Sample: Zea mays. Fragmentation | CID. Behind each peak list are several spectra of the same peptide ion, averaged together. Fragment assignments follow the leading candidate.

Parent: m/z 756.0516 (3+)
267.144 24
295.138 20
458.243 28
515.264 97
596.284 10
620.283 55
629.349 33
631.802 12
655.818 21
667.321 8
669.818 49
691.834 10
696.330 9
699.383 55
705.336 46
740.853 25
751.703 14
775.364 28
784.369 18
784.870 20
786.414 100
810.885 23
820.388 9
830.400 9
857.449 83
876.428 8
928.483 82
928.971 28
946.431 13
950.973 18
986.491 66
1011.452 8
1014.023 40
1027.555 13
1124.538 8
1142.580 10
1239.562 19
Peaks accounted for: y7 at 786.414; y4 at 515.264; y8 at 857.449; y9 at 928.483; y19++ at 986.491; b11++ at 620.283; y6 at 699.383; b12++ at 669.818; b13++ at 705.336; y3 at 458.243; b15-H2O++ at 775.364; b14++ at 740.853; a2 at 267.144; b16-H2O++ at 810.885; b2 at 295.138; b15++ iso1 at 784.870; b11 at 1239.562; y18++ at 950.973; b15++ at 784.369; y10 at 1027.555; y11 at 1142.580; b13-H2O++ at 696.330; b9 at 1011.452; b17++ at 876.428; b10 at 1124.538
ID: FFAGDRPGYLDVAASALGPWR (near certain, 99%)
Formula: C106H152N28O28
Backbone bonds with an ion: 11 of 20
Order taken from the database: G4-Y9, A16-L17, P19-R21